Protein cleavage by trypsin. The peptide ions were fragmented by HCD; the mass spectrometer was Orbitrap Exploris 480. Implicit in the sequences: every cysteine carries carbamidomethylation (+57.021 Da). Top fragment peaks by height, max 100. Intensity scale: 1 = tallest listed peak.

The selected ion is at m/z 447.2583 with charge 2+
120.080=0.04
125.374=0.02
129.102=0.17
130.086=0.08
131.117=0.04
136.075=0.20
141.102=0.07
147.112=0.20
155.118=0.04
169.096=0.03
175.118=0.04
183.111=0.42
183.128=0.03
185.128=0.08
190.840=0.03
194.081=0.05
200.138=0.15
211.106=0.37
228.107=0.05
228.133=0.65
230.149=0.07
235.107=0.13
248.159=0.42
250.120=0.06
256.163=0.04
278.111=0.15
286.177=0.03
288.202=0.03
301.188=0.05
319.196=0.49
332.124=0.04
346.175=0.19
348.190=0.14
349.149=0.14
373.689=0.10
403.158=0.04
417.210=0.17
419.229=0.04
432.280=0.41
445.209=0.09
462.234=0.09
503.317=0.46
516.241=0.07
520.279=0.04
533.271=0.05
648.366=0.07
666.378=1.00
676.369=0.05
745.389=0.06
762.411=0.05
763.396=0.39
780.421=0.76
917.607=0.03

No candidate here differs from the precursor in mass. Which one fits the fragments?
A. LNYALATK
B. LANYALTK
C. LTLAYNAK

Option A: LNYALATK. Matches among the b and y ions: 9 for A, 7 for B and 3 for C.

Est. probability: 0.99
Identified fragments:
129.102,y1-H2O
130.086,y1-NH3
136.075,imm(Y)
147.112,y1
185.128,internal AL
200.138,a2
211.106,b2-NH3
228.133,b2
230.149,y2-H2O
235.107,internal YA
248.159,y2
250.120,internal NY-CO
256.163,internal ALA
278.111,internal NY
286.177,internal LAT
301.188,y3-H2O
319.196,y3
348.190,internal YAL
349.149,internal NYA
419.229,internal YALA
432.280,y4
445.209,b4-NH3
462.234,b4
503.317,y5
648.366,y6-H2O
666.378,y6
762.411,y7-H2O
763.396,y7-NH3
780.421,y7